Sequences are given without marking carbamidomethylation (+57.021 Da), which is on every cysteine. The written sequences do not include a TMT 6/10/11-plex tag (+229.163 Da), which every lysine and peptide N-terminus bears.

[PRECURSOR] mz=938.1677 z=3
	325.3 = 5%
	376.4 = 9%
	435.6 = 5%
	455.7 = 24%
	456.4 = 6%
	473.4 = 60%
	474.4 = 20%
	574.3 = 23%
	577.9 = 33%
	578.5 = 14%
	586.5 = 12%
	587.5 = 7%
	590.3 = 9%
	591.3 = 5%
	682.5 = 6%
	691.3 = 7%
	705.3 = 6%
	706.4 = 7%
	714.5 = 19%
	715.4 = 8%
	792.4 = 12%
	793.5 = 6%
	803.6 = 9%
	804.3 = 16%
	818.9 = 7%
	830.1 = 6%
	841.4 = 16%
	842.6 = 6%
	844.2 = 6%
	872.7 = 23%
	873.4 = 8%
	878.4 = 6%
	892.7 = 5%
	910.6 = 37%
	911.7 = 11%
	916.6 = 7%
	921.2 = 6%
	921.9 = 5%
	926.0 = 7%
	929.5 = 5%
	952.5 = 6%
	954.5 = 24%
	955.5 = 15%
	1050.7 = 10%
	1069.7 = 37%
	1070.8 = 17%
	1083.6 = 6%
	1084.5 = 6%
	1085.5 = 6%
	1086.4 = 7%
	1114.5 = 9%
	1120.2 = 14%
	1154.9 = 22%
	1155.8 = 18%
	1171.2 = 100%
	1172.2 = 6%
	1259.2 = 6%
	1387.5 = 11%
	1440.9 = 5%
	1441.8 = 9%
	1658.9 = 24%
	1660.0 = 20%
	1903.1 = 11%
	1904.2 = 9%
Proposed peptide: ESQPGILDPSM[Oxidation]EEPFPVQIPK (99%)
Mods: oxidation on M11
Calculated mass: 2811.4770 Da
Backbone bonds with an ion: 11 of 20
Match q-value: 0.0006
Organism: Paratrimastix pyriformis
Order not shown by the fragments: E1-Q3, P4-I6, P9-E13, P16-V17
Interpreted peaks: 376.4 -> y1, 473.4 -> y2, 586.5 -> y3, 714.5 -> y4, 910.6 -> y6, 455.7 -> y6++, 1154.9 -> y8, 577.9 -> y8++, 872.7 -> y13++, 1120.2 -> y18++, 574.3 -> b3, 841.4 -> b6, 954.5 -> b7, 1069.7 -> b8, 1658.9 -> b13, 830.1 -> b13++, 878.4 -> b14++, 1903.1 -> b15, 892.7 -> y6-H2O, 921.2 -> y14-H2O++, 474.4 -> y2 isotope, 715.4 -> y4 isotope, 842.6 -> b6 isotope, 911.7 -> y6 isotope, 955.5 -> b7 isotope, 1070.8 -> b8 isotope, 1155.8 -> y8 isotope, 1660.0 -> b13 isotope, 1904.2 -> b15 isotope

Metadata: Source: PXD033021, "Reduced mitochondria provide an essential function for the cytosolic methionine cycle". In terms of species, the sample is from Paratrimastix pyriformis. Sample conditions: material: cells; tmt channels: differential centrifugation subcellular fractions (LOPIT). Cleavage enzyme: trypsin. MS2 spectra: CID, acquired on Orbitrap Fusion. Fragments were measured at unit resolution, so match them within 0.5 m/z.